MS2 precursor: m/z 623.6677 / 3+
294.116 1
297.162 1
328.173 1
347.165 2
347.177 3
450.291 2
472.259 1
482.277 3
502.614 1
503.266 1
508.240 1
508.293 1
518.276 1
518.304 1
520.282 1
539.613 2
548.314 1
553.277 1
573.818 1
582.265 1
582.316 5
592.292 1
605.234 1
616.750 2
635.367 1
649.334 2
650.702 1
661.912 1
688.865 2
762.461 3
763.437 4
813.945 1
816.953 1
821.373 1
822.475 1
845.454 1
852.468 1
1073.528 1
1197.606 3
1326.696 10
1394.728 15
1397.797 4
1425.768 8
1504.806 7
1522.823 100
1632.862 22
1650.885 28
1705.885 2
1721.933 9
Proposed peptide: FAQPVYEAIRDEFRK, 0.90
Modified residues: none | Theoretical neutral mass: 1867.9581 Da | Error: +12.4 ppm | Matched intensity: 74% | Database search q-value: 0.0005 | Source protein: Aspartyl protease AED3 (AED3, O04496) | Taxon: Arabidopsis thaliana | Order not fixed by the main ion series: E7-A8, I9-E12, F13-K15
Matched peaks: 297.162 (internal-AQP) | 347.177 (b3) | 450.291 (y3) | 482.277 (y7++) | 582.316 (y9++) | 852.468 (y14-H2O++) | 1326.696 (y10) | 1425.768 (y11) | 1504.806 (y12-H2O) | 1522.823 (y12) | 1632.862 (y13-H2O) | 1650.885 (y13) | 1721.933 (y14)

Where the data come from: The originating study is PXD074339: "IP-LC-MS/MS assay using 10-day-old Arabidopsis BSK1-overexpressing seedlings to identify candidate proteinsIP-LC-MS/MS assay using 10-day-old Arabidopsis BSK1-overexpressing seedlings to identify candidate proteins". The biological material was derived from Arabidopsis thaliana. Sample details: material: seedlings; time: 10 days; extract: anti-GFP immunoprecipitation. Protein cleavage by trypsin. Run on timsTOF Pro, fragmented with CID.